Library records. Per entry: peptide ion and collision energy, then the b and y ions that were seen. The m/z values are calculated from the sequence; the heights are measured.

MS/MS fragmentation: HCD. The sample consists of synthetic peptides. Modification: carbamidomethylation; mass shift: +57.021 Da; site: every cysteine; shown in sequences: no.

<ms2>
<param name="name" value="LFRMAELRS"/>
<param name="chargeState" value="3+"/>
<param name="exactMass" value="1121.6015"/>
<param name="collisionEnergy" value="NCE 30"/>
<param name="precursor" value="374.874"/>
<ms2>
  <p mz="106.050" relInt="0.05" annotation="y1"/>
  <p mz="209.134" relInt="0.04" annotation="b3^2"/>
  <p mz="262.151" relInt="0.03" annotation="y2"/>
  <p mz="288.161" relInt="0.01" annotation="y5^2"/>
  <p mz="375.235" relInt="0.45" annotation="y3"/>
  <p mz="417.261" relInt="0.04" annotation="b3"/>
  <p mz="431.732" relInt="0.14" annotation="y7^2"/>
  <p mz="504.278" relInt="0.06" annotation="y4"/>
  <p mz="505.266" relInt="1.00" annotation="y8^2"/>
  <p mz="575.315" relInt="0.06" annotation="y5"/>
  <p mz="619.338" relInt="0.02" annotation="b5"/>
  <p mz="706.355" relInt="0.08" annotation="y6"/>
  <p mz="748.381" relInt="0.02" annotation="b6"/>
</ms2>
</ms2>

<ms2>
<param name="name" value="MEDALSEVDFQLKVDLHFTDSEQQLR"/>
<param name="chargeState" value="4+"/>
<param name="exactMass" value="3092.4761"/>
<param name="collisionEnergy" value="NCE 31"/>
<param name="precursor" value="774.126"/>
<ms2>
  <p mz="175.119" relInt="0.53" annotation="y1"/>
  <p mz="261.090" relInt="0.78" annotation="b2"/>
  <p mz="288.203" relInt="0.16" annotation="y2"/>
  <p mz="376.117" relInt="1.00" annotation="b3"/>
  <p mz="416.262" relInt="0.08" annotation="y3"/>
  <p mz="447.154" relInt="0.43" annotation="b4"/>
  <p mz="544.320" relInt="0.17" annotation="y4"/>
  <p mz="630.802" relInt="0.44" annotation="y10^2"/>
  <p mz="673.363" relInt="0.18" annotation="y5"/>
  <p mz="687.344" relInt="0.60" annotation="y11^2"/>
  <p mz="702.032" relInt="0.09" annotation="y17^3"/>
  <p mz="740.375" relInt="0.11" annotation="y18^3"/>
  <p mz="744.857" relInt="0.11" annotation="y12^2"/>
  <p mz="760.395" relInt="0.64" annotation="y6"/>
  <p mz="773.397" relInt="0.28" annotation="y19^3"/>
  <p mz="794.392" relInt="0.19" annotation="y13^2"/>
  <p mz="816.412" relInt="0.20" annotation="y20^3"/>
  <p mz="845.422" relInt="0.60" annotation="y21^3"/>
  <p mz="858.439" relInt="0.36" annotation="y14^2"/>
  <p mz="875.422" relInt="0.38" annotation="y7"/>
  <p mz="883.117" relInt="0.14" annotation="y22^3"/>
  <p mz="893.415" relInt="0.37" annotation="b23^3"/>
  <p mz="906.796" relInt="0.10" annotation="y23^3"/>
  <p mz="914.981" relInt="0.23" annotation="y15^2"/>
  <p mz="945.138" relInt="0.09" annotation="y24^3"/>
  <p mz="976.469" relInt="0.85" annotation="y8"/>
  <p mz="979.010" relInt="0.17" annotation="y16^2"/>
  <p mz="1052.545" relInt="0.41" annotation="y17^2"/>
  <p mz="1110.038" relInt="0.50" annotation="b19^2"/>
  <p mz="1123.538" relInt="0.82" annotation="y9"/>
  <p mz="1159.592" relInt="0.29" annotation="y19^2"/>
  <p mz="1224.114" relInt="0.20" annotation="y20^2"/>
  <p mz="1260.597" relInt="0.18" annotation="y10"/>
  <p mz="1267.630" relInt="0.34" annotation="y21^2"/>
  <p mz="1373.681" relInt="0.12" annotation="y11"/>
  <p mz="1488.708" relInt="0.14" annotation="y12"/>
  <p mz="1587.776" relInt="0.09" annotation="y13"/>
</ms2>
</ms2>

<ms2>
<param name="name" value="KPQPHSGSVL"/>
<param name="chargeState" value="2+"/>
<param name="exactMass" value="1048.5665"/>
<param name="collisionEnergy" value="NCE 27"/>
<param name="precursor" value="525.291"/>
<ms2>
  <p mz="132.102" relInt="0.11" annotation="y1"/>
  <p mz="226.155" relInt="0.11" annotation="b2"/>
  <p mz="231.170" relInt="0.15" annotation="y2"/>
  <p mz="294.666" relInt="0.02" annotation="b5^2"/>
  <p mz="338.182" relInt="0.02" annotation="b6^2"/>
  <p mz="354.214" relInt="0.18" annotation="b3"/>
  <p mz="366.693" relInt="0.14" annotation="b7^2"/>
  <p mz="410.209" relInt="1.00" annotation="b8^2"/>
  <p mz="459.743" relInt="0.86" annotation="b9^2"/>
  <p mz="461.243" relInt="0.15" annotation="y9^2"/>
  <p mz="462.256" relInt="0.05" annotation="y5"/>
  <p mz="588.325" relInt="0.20" annotation="b5"/>
  <p mz="599.315" relInt="0.06" annotation="y6"/>
  <p mz="675.357" relInt="0.07" annotation="b6"/>
  <p mz="696.367" relInt="0.30" annotation="y7"/>
  <p mz="732.379" relInt="0.08" annotation="b7"/>
  <p mz="819.411" relInt="0.32" annotation="b8"/>
  <p mz="824.426" relInt="0.05" annotation="y8"/>
  <p mz="918.479" relInt="0.18" annotation="b9"/>
  <p mz="921.479" relInt="0.26" annotation="y9"/>
</ms2>
</ms2>

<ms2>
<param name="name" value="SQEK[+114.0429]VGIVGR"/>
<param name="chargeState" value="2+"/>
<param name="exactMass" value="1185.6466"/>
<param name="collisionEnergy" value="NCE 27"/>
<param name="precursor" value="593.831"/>
<ms2>
  <p mz="175.119" relInt="0.13" annotation="y1"/>
  <p mz="216.098" relInt="0.37" annotation="b2"/>
  <p mz="232.140" relInt="0.36" annotation="y2"/>
  <p mz="331.209" relInt="0.28" annotation="y3"/>
  <p mz="345.140" relInt="0.17" annotation="b3"/>
  <p mz="372.188" relInt="0.09" annotation="b6^2"/>
  <p mz="444.293" relInt="0.09" annotation="y4"/>
  <p mz="486.285" relInt="0.17" annotation="y8^2"/>
  <p mz="501.314" relInt="1.00" annotation="y5"/>
  <p mz="587.278" relInt="0.23" annotation="b4"/>
  <p mz="600.383" relInt="0.64" annotation="y6"/>
  <p mz="686.347" relInt="0.28" annotation="b5"/>
  <p mz="842.521" relInt="0.34" annotation="y7"/>
  <p mz="856.452" relInt="0.12" annotation="b7"/>
  <p mz="955.521" relInt="0.13" annotation="b8"/>
  <p mz="971.563" relInt="0.74" annotation="y8"/>
</ms2>
</ms2>

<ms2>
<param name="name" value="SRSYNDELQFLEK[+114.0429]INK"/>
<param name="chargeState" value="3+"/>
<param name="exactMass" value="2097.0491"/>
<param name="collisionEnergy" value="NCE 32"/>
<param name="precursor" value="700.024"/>
<ms2>
  <p mz="147.113" relInt="0.08" annotation="y1"/>
  <p mz="261.156" relInt="0.16" annotation="y2"/>
  <p mz="362.156" relInt="0.03" annotation="b6^2"/>
  <p mz="374.240" relInt="0.07" annotation="y3"/>
  <p mz="426.678" relInt="0.07" annotation="b7^2"/>
  <p mz="429.756" relInt="0.02" annotation="y6^2"/>
  <p mz="483.220" relInt="0.04" annotation="b8^2"/>
  <p mz="494.236" relInt="0.04" annotation="b4"/>
  <p mz="503.290" relInt="0.02" annotation="y7^2"/>
  <p mz="547.249" relInt="0.03" annotation="b9^2"/>
  <p mz="608.279" relInt="0.09" annotation="b5"/>
  <p mz="616.378" relInt="0.16" annotation="y4"/>
  <p mz="620.783" relInt="0.03" annotation="b10^2"/>
  <p mz="723.306" relInt="0.37" annotation="b6"/>
  <p mz="745.420" relInt="0.36" annotation="y5"/>
  <p mz="852.348" relInt="1.00" annotation="b7"/>
  <p mz="858.504" relInt="0.30" annotation="y6"/>
  <p mz="965.432" relInt="0.35" annotation="b8"/>
  <p mz="1005.573" relInt="0.41" annotation="y7"/>
  <p mz="1093.491" relInt="0.33" annotation="b9"/>
  <p mz="1133.631" relInt="0.10" annotation="y8"/>
  <p mz="1240.559" relInt="0.10" annotation="b10"/>
  <p mz="1246.715" relInt="0.02" annotation="y9"/>
  <p mz="1353.643" relInt="0.03" annotation="b11"/>
  <p mz="1482.686" relInt="0.03" annotation="b12"/>
</ms2>
</ms2>

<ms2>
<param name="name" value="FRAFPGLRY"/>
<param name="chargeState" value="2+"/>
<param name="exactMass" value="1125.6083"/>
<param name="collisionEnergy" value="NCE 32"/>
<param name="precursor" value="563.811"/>
<ms2>
  <p mz="182.081" relInt="0.47" annotation="y1"/>
  <p mz="304.177" relInt="0.27" annotation="b2"/>
  <p mz="375.214" relInt="0.07" annotation="b3"/>
  <p mz="473.275" relInt="0.52" annotation="b8^2"/>
  <p mz="490.277" relInt="0.08" annotation="y8^2"/>
  <p mz="508.288" relInt="0.07" annotation="y4"/>
  <p mz="522.282" relInt="0.32" annotation="b4"/>
  <p mz="605.341" relInt="0.83" annotation="y5"/>
  <p mz="676.357" relInt="0.40" annotation="b6"/>
  <p mz="752.409" relInt="0.28" annotation="y6"/>
  <p mz="789.441" relInt="0.37" annotation="b7"/>
  <p mz="823.446" relInt="1.00" annotation="y7"/>
</ms2>
</ms2>